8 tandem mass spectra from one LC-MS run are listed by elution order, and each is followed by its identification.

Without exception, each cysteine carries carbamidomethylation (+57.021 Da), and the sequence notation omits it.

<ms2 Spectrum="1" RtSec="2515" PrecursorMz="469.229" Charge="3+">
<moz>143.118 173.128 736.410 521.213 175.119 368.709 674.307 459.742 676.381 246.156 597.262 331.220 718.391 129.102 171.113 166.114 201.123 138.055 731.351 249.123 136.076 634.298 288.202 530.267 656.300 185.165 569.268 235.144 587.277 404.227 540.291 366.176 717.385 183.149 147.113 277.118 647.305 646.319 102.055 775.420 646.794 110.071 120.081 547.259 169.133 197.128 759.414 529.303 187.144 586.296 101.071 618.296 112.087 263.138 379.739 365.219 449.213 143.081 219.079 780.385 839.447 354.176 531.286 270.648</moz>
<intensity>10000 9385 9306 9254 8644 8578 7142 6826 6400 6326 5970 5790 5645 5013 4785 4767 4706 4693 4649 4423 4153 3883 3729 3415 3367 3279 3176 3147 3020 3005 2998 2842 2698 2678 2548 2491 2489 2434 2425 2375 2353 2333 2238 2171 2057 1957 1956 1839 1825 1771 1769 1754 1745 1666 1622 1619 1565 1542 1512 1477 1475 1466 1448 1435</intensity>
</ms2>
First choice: RVDESSPICDAR via the M+1 peak [90%]
Calculated mass: 1403.6463 Da; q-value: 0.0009; Order not fixed by the main ion series: R1-S5, C9-D10
Peak labels:
y1+ 175.119
y2+ 246.156
y4+ 521.213
y5+ 634.298
y6+ 731.351
y6++ 366.176
b5+ 587.277
b6+ 674.307
b2-NH3++ 120.081
b3-NH3+ 354.176
b5-H2O+ 569.268
b6-H2O+ 656.300
E immonium 102.055
R-NH3 immonium 112.087

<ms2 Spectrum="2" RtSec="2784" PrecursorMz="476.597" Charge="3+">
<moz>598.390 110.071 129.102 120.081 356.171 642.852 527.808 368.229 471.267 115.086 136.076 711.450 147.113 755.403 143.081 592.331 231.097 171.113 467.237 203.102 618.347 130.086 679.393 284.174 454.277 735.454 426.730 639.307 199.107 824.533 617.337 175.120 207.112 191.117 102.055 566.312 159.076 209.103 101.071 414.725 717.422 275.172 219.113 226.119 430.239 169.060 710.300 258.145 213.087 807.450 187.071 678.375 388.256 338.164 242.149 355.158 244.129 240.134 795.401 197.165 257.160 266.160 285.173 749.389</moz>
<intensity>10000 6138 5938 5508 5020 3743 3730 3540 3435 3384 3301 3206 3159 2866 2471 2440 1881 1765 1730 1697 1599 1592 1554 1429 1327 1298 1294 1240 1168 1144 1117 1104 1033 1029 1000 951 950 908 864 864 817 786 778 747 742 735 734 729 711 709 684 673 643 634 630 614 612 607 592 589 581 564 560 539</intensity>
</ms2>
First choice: AATEILQGGRPGTR via the M+1 peak [99%]
Calculated mass: 1425.7688 Da; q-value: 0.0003; Order not fixed by the main ion series: Q7-R10, P11-T13
Peak labels:
y1+ 175.120
y4+ 430.239
y8++ 414.725
y9++ 471.267
y10++ 527.808
y11++ 592.331
y12++ 642.852
y13++ 678.375
b2+ 143.081
b3+ 244.129
y4-NH3++ 207.112
b3-H2O+ 226.119
b4-H2O+ 355.158
a2+ 115.086
Q immonium 101.071
E immonium 102.055

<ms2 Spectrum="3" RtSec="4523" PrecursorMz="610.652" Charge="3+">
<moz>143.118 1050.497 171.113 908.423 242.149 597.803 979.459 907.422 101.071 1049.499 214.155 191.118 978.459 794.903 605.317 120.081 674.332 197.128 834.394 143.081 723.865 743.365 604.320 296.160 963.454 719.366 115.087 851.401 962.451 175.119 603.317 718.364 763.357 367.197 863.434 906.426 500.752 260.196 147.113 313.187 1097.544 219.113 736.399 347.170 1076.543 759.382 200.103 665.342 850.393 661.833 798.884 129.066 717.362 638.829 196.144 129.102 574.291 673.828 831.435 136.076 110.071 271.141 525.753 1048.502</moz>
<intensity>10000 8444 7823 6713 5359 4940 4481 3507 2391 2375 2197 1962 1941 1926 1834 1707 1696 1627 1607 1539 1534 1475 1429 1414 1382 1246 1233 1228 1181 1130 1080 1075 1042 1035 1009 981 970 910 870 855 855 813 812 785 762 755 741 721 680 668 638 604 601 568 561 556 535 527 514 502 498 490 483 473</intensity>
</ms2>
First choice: QIAAVEAALQASEEKDR via the M+1 peak [85%]
Calculated mass: 1827.9327 Da; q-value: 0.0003; Order not fixed by the main ion series: Q1-I2, A4-V5, E6-L9, S12-D16
Peak labels:
y1+ 175.119
y6+ 763.357
y7+ 834.394
y8+ 962.451
y12++ 673.828
b2+ 242.149
b3+ 313.187
b3-NH3+ 296.160
b4-NH3+ 367.197
b8-H2O+ 736.399
a1+ 101.071
a2+ 214.155
precursor-H2O+++ 604.320
y12++ iso1 674.332
y8+ iso1 963.454

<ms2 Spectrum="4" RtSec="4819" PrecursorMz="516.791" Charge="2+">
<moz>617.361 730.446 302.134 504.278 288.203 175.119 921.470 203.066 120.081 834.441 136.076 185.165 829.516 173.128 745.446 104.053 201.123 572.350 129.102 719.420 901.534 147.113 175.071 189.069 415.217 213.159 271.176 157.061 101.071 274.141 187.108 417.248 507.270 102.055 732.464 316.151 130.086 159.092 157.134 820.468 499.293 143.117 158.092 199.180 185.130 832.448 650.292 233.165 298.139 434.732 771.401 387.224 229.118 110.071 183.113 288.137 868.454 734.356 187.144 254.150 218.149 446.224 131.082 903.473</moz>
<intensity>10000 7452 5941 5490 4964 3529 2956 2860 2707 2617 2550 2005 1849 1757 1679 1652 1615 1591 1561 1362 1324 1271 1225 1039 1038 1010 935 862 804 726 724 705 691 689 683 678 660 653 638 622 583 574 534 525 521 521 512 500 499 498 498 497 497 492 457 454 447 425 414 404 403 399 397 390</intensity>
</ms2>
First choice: SDVILSLER via the M+1 peak [98%]
Calculated mass: 1030.5659 Da; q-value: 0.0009; Order not fixed by the main ion series: S1-D2, L7-E8
Peak labels:
y1+ 175.119
y3+ 417.248
y4+ 504.278
y5+ 617.361
y6+ 730.446
y7+ 829.516
b2+ 203.066
b3+ 302.134
b4+ 415.217
y1-NH3+ 158.092
a2+ 175.071
a3+ 274.141
a4+ 387.224
LS-CO internal 173.128
LS-H2O internal 183.113
VI-CO internal 185.165
LS internal 201.123
VI internal 213.159
E immonium 102.055

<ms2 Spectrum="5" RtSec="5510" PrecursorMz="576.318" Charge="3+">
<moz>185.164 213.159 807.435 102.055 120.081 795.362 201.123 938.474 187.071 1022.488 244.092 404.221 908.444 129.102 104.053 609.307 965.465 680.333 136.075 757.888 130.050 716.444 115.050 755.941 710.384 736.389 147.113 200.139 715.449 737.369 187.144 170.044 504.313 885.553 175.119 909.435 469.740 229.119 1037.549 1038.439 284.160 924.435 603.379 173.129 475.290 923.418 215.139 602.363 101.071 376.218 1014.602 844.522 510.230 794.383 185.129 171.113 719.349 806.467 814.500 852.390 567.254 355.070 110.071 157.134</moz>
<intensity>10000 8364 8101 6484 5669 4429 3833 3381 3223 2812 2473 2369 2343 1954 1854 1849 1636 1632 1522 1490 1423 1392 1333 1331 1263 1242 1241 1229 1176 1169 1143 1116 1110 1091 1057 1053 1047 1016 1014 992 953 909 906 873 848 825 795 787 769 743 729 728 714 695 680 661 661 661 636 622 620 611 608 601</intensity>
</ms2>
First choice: VLADENAEAVIDAIRK [90%]
Calculated mass: 1725.9261 Da; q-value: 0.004; Order not fixed by the main ion series: V1-L2, A3-A7, D12-R15
Peak labels:
y1+ 147.113
y5+ 602.363
y6+ 715.449
y7+ 814.500
y8+ 885.553
y9+ 1014.602
y14++ 757.888
b2+ 213.159
y1-H2O+ 129.102
y3-NH3++ 200.139
a2+ 185.164
E immonium 102.055

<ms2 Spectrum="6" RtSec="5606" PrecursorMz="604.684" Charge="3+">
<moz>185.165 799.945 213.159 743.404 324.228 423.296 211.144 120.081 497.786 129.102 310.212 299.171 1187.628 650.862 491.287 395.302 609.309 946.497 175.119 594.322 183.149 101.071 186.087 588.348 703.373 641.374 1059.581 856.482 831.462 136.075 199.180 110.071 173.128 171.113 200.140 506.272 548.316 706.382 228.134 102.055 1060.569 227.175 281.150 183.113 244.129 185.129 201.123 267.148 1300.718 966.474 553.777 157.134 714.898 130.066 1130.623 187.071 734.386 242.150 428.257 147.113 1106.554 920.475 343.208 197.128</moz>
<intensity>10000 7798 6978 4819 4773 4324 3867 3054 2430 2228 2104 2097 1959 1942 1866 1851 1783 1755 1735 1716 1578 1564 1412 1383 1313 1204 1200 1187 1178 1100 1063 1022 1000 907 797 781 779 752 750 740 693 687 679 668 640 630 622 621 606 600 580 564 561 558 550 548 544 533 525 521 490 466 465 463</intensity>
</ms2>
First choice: VLLGQLGALDKDGALTAR via the M+1 peak [99%]
Calculated mass: 1810.0312 Da; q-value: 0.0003; Order not fixed by the main ion series: G13-A17
Peak labels:
y1+ 175.119
y6+ 588.348
y7+ 703.373
y8+ 831.462
y9+ 946.497
y10+ 1059.581
y11+ 1130.623
y12+ 1187.628
y12++ 594.322
y13+ 1300.718
y13++ 650.862
y14++ 714.898
y15++ 743.404
y16++ 799.945
y17++ 856.482
b2+ 213.159
y14-NH3++ 706.382
y15-H2O++ 734.386
a2+ 185.165
AL-CO internal 157.134
LG internal 171.113
AL internal 185.129
GQ internal 186.087
LL-CO internal 199.180
LL internal 227.175
QL internal 242.150
DK internal 244.129
LGQ internal 299.171
Q immonium 101.071

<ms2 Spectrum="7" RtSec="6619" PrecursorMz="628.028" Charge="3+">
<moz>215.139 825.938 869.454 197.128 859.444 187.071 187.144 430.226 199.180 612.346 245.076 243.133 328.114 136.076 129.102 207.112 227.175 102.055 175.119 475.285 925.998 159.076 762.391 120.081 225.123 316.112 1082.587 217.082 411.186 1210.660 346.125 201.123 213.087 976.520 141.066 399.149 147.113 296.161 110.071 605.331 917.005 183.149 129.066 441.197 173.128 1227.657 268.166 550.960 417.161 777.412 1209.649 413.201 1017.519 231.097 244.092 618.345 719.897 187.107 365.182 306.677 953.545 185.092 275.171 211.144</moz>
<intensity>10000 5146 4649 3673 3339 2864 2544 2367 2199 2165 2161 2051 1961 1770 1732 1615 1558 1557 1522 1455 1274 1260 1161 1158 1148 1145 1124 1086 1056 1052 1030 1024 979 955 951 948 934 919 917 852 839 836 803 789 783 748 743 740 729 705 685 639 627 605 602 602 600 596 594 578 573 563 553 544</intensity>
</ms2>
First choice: IIISAGVPLGTPGATNMIR via the M+1 peak [85%]
Calculated mass: 1880.0554 Da; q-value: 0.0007; Order not fixed by the main ion series: I3-V7, P8-L9, G10-T11, G13-I18
Peak labels:
y1+ 175.119
y7+ 762.391
y8+ 859.444
y8++ 430.226
y10+ 1017.519
y12+ 1227.657
b2+ 227.175
y12-H2O+ 1209.649
a2+ 199.180
y12-H2O+ iso1 1210.660

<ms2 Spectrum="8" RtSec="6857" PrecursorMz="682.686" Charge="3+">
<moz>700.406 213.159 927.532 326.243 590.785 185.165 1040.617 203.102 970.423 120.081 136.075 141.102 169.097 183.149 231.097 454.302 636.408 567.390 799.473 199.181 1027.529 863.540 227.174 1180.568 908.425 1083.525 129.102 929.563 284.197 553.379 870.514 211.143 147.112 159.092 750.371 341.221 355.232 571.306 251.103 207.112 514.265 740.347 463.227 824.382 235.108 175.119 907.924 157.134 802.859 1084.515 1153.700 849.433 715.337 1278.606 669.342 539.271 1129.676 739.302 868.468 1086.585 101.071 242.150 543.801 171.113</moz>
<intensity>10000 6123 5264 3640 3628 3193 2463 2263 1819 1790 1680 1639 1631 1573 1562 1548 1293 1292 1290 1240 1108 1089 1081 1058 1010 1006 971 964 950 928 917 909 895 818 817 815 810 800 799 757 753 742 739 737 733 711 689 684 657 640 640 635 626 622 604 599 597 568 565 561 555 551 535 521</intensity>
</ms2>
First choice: VLAATDPVSGGPMVDM(+15.99)ILDK via the M+1 peak [90%]
Calculated mass: 2044.0221 Da; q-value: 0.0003; Order not fixed by the main ion series: V1-L2, T5-D6, P7-V8, S9-G11, P12-M13, D15-D19
Peak labels:
y1+ 147.112
y6+ 750.371
y7+ 849.433
y9++ 539.271
y12+ 1278.606
b2+ 213.159
b3+ 284.197
b4+ 355.232
b6+ 571.306
y1-H2O+ 129.102
y18-H2O++ 907.924
y18-NH3++ 908.425
a2+ 185.165

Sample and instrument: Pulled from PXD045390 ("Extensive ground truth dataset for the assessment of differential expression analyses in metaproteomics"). Protein digestion was performed with trypsin. Fragmentation was carried out by HCD, with Orbitrap Exploris 480 as the instrument.